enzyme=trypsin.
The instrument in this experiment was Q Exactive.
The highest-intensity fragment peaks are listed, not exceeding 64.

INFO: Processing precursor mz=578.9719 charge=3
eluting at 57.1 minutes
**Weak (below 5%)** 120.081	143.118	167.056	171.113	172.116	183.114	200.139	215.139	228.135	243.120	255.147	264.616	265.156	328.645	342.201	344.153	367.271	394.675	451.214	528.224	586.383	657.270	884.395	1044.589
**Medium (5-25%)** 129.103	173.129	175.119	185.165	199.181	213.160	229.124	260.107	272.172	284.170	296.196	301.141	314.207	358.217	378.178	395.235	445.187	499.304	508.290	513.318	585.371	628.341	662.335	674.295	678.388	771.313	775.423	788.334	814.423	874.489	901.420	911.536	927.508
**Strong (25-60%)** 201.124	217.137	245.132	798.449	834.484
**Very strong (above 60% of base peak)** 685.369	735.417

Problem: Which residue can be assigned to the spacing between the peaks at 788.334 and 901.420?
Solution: The spacing comes out at 113.086. That corresponds to leucine or isoleucine (L/I), residue mass 113.084.

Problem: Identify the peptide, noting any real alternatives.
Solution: VC(+57.02)NATQNLVGVAIGYR (firm, 99%)

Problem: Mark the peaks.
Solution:
175.119  y1
228.135  int. GVA
260.107  b2
378.178  y3-NH3
445.187  b4
508.290  y4
528.224  b5-H2O
657.270  b6-NH3
674.295  b6
678.388  y6
735.417  y7
771.313  b7-NH3
788.334  b7
834.484  y8
884.395  b8-NH3
901.420  b8
1044.589  y10-NH3

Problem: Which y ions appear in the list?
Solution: y1, y4, y6, y7 and y8.